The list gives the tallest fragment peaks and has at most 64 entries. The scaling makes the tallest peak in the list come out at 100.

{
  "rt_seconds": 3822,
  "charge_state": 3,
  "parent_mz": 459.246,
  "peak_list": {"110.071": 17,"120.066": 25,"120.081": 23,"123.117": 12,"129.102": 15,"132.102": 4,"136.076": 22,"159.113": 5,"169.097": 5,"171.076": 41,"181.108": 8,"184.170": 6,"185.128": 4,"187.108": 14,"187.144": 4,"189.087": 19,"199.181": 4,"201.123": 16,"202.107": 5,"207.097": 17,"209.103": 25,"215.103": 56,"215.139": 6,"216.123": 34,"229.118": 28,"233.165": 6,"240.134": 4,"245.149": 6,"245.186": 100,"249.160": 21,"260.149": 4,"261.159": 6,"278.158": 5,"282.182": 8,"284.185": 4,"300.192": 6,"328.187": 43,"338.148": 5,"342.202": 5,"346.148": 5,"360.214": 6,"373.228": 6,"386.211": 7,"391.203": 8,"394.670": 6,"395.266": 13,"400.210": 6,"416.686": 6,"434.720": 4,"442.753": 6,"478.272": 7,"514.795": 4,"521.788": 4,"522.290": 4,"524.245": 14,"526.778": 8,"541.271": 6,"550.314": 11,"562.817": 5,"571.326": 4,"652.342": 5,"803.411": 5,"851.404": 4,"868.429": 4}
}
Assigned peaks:
  120.066 y1
  207.097 y2
  209.103 b2
  524.245 b5
  652.342 b6
  400.210 b7^2
  189.087 y2-H2O
  526.778 b10-H2O^2
  181.108 a2
  110.071 immonium H
  120.081 immonium F
Potential peptides:
- HASLDKFLASVST (high, 99%)
Elemental formula: C61H98N16O20 | Calculated monoisotopic mass: 1374.7143 Da | Matched intensity: 21% | Bonds covered: 6 of 12 | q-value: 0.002 | Protein match: Hemoglobin subunit alpha (HBA1, P69905) | Position in protein: 123-135 | Organism: Homo sapiens | Observed mass: 1374.716 Da | Order not fixed by the main ion series: H1-A2, S3-D5, L8-V11

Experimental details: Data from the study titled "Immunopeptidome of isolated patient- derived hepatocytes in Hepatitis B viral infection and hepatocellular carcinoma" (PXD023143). Sample source (organism): Homo sapiens. These peptides were analyzed without prior protease digestion. Acquired on Orbitrap Fusion Lumos with HCD.